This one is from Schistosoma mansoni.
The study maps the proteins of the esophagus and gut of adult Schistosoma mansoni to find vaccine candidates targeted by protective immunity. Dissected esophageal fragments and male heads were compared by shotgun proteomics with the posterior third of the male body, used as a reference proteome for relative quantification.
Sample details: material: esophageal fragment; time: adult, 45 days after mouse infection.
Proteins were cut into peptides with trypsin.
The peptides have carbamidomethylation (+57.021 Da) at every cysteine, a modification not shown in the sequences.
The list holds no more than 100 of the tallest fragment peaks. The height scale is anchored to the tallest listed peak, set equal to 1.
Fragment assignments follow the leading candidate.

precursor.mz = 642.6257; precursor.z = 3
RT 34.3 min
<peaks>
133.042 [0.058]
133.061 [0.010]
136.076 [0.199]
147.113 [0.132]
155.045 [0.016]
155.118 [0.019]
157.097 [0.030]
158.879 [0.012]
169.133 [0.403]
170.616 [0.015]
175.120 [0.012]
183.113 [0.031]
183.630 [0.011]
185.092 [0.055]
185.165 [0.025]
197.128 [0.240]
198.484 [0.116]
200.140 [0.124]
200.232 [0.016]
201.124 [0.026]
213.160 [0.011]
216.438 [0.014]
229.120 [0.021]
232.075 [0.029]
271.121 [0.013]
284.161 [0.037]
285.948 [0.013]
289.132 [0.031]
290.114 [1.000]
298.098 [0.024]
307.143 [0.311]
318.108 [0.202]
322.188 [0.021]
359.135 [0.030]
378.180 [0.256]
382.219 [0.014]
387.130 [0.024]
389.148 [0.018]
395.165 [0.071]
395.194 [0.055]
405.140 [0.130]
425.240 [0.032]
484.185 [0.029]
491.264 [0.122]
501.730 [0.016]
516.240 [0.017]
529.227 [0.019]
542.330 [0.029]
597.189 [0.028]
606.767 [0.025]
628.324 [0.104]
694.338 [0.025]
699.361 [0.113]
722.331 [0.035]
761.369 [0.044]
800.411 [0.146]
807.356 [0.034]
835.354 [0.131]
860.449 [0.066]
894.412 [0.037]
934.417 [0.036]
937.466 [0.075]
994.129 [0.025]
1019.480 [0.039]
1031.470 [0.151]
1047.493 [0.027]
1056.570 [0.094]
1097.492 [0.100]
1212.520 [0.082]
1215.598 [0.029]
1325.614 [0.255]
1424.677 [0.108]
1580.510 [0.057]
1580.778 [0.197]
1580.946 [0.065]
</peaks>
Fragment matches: {"290.114": "a3+", "169.133": "internal-PV-CO", "307.143": "y2+", "378.180": "y3+", "1325.614": "y11+", "197.128": "internal-PV", "318.108": "b3+", "136.076": "imm(Y)", "800.411": "y7+", "147.113": "y1+", "405.140": "b4+", "491.264": "y4+", "699.361": "y6+", "1424.677": "y12+", "628.324": "y5+", "1097.492": "y9+", "1212.520": "y10+", "937.466": "y8+", "133.042": "imm(C(cam))", "185.092": "internal-SP", "761.369": "y13++", "284.161": "internal-SPV", "722.331": "internal-PVLDCH", "425.240": "internal-PVLD", "289.132": "y2-H2O+", "157.097": "internal-SP-CO", "484.185": "b5-H2O+", "232.075": "internal-AC", "201.124": "internal-LD-CO", "606.767": "y10++", "185.165": "internal-VL-CO", "387.130": "b4-H2O+", "298.098": "internal-CH", "229.120": "internal-LD", "322.188": "internal-AHI", "389.148": "internal-LDC", "155.045": "b2+", "213.160": "internal-VL"}
Peptide: N(-nh3)GYSPVLDCHTAHIACK
Reliability: 70%
Alternative assignments: none of these - 30%